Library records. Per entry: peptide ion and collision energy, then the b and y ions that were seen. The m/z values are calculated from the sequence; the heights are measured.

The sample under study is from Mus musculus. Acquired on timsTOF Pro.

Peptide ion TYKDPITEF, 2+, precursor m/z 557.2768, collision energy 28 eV
[396.177,303] "y3";[508.240,860] "b4";[605.293,493] "b5";
[606.313,519] "y5";[718.377,999] "b6";[721.340,367] "y6";
[819.425,557] "b7";[849.435,417] "y7";[948.467,822] "b8"

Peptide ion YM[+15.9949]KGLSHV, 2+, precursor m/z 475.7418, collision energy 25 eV
[311.106,333] "b2";[342.177,482] "y3";[455.261,143] "y4";
[496.222,434] "b4";[512.283,410] "y5";[609.307,297] "b5";
[640.378,999] "y6";[696.339,642] "b6";[787.413,226] "y7";
[833.397,113] "b7"

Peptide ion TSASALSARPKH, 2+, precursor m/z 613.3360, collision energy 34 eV
[531.277,767] "b6";[695.395,999] "y6";[808.479,609] "y7";
[845.448,597] "b9";[879.516,646] "y8";[966.548,402] "y9"

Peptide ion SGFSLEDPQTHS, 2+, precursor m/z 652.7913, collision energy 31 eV
[379.161,261] "b4";[492.245,550] "b5";[569.268,594] "y5";
[684.295,883] "y6";[736.315,594] "b7";[813.337,608] "y7";
[926.421,695] "y8";[1013.453,999] "y9"

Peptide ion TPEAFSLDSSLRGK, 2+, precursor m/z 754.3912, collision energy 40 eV
[328.150,999] "b3";[399.187,321] "b4";[473.319,444] "y4";
[546.256,765] "b5";[633.288,111] "b6";[647.383,555] "y6";
[762.410,913] "y7";[861.399,358] "b8";[875.495,728] "y8";
[962.527,592] "y9"

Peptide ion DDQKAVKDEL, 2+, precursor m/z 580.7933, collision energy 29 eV
[359.120,776] "b3";[487.215,500] "b4";[504.266,903] "y4";
[558.252,723] "b5";[603.335,606] "y5";[657.320,436] "b6";
[674.372,978] "y6";[785.415,638] "b7";[802.467,999] "y7";
[900.442,638] "b8";[1029.485,255] "b9"

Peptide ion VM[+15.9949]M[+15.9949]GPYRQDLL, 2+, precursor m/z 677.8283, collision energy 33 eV
[394.146,999] "b3";[451.168,658] "b4";[488.271,544] "y4";
[644.373,759] "y5";[711.284,645] "b6";[904.489,898] "y7";
[961.510,619] "y8";[995.444,443] "b8"

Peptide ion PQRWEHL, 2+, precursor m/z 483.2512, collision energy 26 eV
[382.220,446] "b3";[398.203,140] "y3";[568.299,473] "b4";
[584.283,286] "y4";[697.342,999] "b5";[740.384,253] "y5";
[834.401,140] "b6";[868.442,853] "y6"

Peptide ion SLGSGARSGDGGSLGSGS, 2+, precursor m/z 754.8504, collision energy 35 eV
[307.125,868] "y4";[402.198,999] "b5";[420.209,515] "y5";
[473.235,605] "b6";[507.241,494] "y6";[621.284,949] "y8";
[629.337,192] "b7";[773.390,676] "b9";[880.364,535] "y11";
[888.417,434] "b10";[945.438,979] "b11";[1002.460,555] "b12";
[1036.465,454] "y12";[1089.492,394] "b13"

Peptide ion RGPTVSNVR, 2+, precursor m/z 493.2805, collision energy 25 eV
[388.230,524] "y3";[412.230,999] "b4";[475.262,912] "y4";
[511.299,674] "b5";[574.331,562] "y5";[598.331,524] "b6";
[675.378,387] "y6";[712.374,325] "b7";[772.431,487] "y7";
[811.442,150] "b8";[829.453,912] "y8"